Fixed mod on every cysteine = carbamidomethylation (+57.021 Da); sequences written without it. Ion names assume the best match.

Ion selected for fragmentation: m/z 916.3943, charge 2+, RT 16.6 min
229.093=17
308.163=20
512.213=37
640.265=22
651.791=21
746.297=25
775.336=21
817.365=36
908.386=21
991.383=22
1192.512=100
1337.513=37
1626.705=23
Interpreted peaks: 817.365 -> y6, 1192.512 -> y9 +PYD, 512.213 -> b5, 640.265 -> b6 +Q, 651.791 -> y10-H2O++, 229.093 -> int(NN)
Possible peptides: {"[Gln->pyro-Glu]-QATNNQPYDYNNHNR": "low"}
Measured neutral mass: 1830.774 Da

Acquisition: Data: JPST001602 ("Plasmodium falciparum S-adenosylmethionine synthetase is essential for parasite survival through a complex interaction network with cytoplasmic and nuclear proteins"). Conditions of this sample: organism: Plasmodium falciparum; strain: NF54; extract: streptavidin pull-down of biotinylated proteins; method: nanoLC-MS/MS Orbitrap Exploris 480 DDA positive mode. The peptides result from digestion with trypsin. Fragmentation by HCD.